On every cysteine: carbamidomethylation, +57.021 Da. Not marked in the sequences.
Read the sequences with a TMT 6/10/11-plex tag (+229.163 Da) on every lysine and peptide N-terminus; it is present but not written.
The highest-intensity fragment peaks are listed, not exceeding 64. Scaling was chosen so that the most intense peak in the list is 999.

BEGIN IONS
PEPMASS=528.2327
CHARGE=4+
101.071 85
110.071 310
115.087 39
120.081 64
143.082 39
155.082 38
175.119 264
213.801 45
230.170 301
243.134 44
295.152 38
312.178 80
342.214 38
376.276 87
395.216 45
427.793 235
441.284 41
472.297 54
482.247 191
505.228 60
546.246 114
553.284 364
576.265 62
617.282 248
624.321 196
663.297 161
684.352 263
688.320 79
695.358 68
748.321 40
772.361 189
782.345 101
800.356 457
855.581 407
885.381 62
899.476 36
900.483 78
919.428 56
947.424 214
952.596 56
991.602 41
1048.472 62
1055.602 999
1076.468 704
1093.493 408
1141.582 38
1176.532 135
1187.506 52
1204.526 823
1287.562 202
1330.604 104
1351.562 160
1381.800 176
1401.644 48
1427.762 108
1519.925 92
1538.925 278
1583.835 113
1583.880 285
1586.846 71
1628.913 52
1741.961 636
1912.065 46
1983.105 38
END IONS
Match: DCASHFEQM[Oxidation]AAASM[Oxidation]HR [confident, 99%]
PTMs: oxidation on M9 and oxidation on M14
Chemical formula: C82[13C]4H133N26[15N]O29S3
Theoretical neutral mass: 2108.9029 Da
Precursor error: -0.6 ppm
Share of listed intensity explained: 53%
Cleavages seen: 13 of 15
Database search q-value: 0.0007
Protein match: Sulfhydryl oxidase 1 (QSOX1, O00391)
Protein positions: 451-466
Taxon: Homo sapiens
Measured neutral mass: 2108.902 Da
Residues whose order the peaks leave open: D1-C2, S13-M14
Ion assignments:
101.071 → imm. Q
110.071 → imm. H
120.081 → imm. F
175.119 → y1
230.170 → whole tag
295.152 → y2-NH3
312.178 → y2
395.216 → y3-CH4SO
482.247 → y4-CH4SO
505.228 → b2
546.246 → y4
553.284 → y5-CH4SO
576.265 → b3
617.282 → y5
624.321 → y6-CH4SO
663.297 → b4
688.320 → y6
695.358 → y7-CH4SO
772.361 → a5
782.345 → b5-H2O
800.356 → b5
919.428 → a6
947.424 → b6
1048.472 → a7
1076.468 → b7
1176.532 → a8
1187.506 → b8-NH3
1204.526 → b8
1287.562 → b9-CH4SO
1351.562 → b9

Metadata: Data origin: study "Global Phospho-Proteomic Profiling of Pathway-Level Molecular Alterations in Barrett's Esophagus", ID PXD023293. Organism(s): Homo sapiens. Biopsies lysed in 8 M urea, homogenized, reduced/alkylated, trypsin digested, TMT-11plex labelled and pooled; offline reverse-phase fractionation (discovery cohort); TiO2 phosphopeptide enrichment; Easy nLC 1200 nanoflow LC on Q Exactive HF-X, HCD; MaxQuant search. The protease used was trypsin. What were the spectra measured on? Q Exactive HF-X. Fragment peaks have been charge-reduced to 1+ wherever their charge could be determined.